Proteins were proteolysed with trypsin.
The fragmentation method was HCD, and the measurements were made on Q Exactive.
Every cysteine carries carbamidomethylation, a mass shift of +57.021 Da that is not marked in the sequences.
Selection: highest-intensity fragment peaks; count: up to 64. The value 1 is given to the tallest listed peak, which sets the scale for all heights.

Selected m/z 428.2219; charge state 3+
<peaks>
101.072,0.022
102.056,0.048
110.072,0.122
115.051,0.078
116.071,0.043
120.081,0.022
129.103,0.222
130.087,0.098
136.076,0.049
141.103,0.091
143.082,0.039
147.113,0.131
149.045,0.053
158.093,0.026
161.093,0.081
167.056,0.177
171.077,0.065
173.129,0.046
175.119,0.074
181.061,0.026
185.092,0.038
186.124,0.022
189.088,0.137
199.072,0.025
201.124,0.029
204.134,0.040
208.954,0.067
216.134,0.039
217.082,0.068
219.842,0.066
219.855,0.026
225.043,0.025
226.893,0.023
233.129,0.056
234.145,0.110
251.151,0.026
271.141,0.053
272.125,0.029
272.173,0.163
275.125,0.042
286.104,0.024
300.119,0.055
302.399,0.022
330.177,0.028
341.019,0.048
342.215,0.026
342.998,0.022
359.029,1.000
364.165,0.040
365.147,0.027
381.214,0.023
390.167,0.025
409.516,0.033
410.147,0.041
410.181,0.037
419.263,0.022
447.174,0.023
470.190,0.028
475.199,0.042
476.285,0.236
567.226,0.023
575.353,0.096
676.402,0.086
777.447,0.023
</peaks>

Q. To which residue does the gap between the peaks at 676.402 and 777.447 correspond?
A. The observed gap, 101.045, agrees with the residue mass of threonine (T), 101.048.

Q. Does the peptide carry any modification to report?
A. Yes. Present: a diglycine remnant of ubiquitin on K9.

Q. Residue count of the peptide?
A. It contains 11 residues.

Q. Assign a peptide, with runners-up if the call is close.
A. TSESTTTVK(+114.04)SK (confidence 0.99)

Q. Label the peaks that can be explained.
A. 147.11 (y1+), 234.15 (y2+), 476.29 (y3+), 575.35 (y4+), 676.40 (y5+), 777.45 (y6+), 189.09 (b2+), 129.10 (y1-H2O+), 130.09 (y1-NH3+), 216.13 (y2-H2O+), 171.08 (b2-H2O+), 300.12 (b3-H2O+), 161.09 (a2+), 102.06 (E immonium)

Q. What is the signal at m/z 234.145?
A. The signal at m/z 234.145 is annotated y2+: the last 2 residues (SK), charge 1+.

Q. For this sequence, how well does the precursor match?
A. Referenced to the computed m/z of 428.2210, the error is +2.1 ppm.

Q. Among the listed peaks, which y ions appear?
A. y1, y2, y3, y4, y5 and y6.